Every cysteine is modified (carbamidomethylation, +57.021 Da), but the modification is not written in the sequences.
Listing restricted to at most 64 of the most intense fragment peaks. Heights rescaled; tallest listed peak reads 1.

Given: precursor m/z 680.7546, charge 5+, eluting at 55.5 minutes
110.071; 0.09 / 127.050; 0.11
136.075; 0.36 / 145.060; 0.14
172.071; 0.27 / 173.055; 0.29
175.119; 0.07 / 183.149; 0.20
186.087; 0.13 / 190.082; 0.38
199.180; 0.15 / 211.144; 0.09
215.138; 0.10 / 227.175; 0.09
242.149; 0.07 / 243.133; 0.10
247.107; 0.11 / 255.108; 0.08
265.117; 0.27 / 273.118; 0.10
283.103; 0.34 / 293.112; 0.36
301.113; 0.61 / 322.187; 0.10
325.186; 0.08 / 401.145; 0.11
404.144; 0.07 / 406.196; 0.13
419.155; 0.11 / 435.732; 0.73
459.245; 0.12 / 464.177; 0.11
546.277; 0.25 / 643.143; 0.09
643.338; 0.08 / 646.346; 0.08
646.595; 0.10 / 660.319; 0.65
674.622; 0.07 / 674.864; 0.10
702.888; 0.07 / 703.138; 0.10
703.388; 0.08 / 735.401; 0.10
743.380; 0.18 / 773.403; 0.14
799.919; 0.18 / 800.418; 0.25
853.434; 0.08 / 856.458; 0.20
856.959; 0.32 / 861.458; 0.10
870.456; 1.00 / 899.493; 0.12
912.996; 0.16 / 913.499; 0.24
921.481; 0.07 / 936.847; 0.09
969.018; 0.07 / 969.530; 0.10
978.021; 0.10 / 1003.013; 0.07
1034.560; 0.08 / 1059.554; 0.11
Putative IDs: {"N[Deamidated]GQYELIIQLHEKEQHVQDIIPINSHFR": "good, 85%", "another sequence or form": "speculative, 15%"}
Mods: deamidation on N1; Chemical formula: C152H235N43O46; Share of listed intensity explained: 61%; Source protein: Inositol polyphosphate 5-phosphatase OCRL (OCRL, Q01968); Species: Homo sapiens; Neutral mass: 3398.737 Da; Order not shown by the fragments: N1-G2, E5-I21
Identified fragments:
175.119: y1
322.187: y2
459.245: y3
546.277: y4
660.319: y5
773.403: y6
870.456: y7
435.732: y7(2+)
646.346: y26(5+)
173.055: b2
301.113: b3
464.177: b4
853.434: y7-NH3
283.103: b3-H2O
145.060: a2
273.118: a3
183.149: internal IP-CO
186.087: internal GQ
199.180: internal LI-CO
211.144: internal IP
215.138: internal EL-CO
227.175: internal LI
242.149: internal IQ
243.133: internal EL
265.117: internal YE-CO
293.112: internal YE
325.186: internal PIN
406.196: internal YEL
110.071: imm. H
136.075: imm. Y

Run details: The biological material was derived from Homo sapiens. The digesting enzyme was trypsin. The fragmentation method was HCD.